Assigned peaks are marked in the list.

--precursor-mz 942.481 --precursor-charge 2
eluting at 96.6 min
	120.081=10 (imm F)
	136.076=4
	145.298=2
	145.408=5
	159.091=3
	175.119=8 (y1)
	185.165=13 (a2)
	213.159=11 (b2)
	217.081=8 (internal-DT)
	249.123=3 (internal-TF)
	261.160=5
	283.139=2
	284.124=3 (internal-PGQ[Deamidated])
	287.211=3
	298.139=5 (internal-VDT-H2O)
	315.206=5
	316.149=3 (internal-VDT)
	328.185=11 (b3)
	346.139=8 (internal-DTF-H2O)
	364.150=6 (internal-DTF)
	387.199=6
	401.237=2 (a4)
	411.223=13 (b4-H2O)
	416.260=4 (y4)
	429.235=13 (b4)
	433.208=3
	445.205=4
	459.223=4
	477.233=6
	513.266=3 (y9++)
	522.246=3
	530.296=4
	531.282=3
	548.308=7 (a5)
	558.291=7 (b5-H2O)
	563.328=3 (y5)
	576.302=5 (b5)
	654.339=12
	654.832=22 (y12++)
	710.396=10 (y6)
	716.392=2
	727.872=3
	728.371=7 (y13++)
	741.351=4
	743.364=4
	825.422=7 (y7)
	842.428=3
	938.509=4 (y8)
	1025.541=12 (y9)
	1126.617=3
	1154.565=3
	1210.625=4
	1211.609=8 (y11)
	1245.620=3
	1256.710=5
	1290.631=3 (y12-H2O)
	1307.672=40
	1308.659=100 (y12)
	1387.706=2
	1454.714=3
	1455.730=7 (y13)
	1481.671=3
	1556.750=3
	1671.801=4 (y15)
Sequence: LVDTFPGQ[Deamidated]SIDFFGALR
Estimated confidence: 0.98
Modifications: deamidation on Q8 | Explained intensity: 68% | Backbone bonds with an ion: 12 of 16

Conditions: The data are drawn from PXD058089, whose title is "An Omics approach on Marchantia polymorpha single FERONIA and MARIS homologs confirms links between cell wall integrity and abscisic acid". The specimen is from Marchantia polymorpha. Sample details: run type: fraction series; material: thallus with rhizoids; pooled conditions: Tak-1, Tak-2, Mpfer-1, Mpmri-1; extract: strong cation exchange fractionation; fraction: SCX fraction 7. The peptides result from digestion with trypsin. Spectra from Q Exactive Plus, fragmentation method HCD.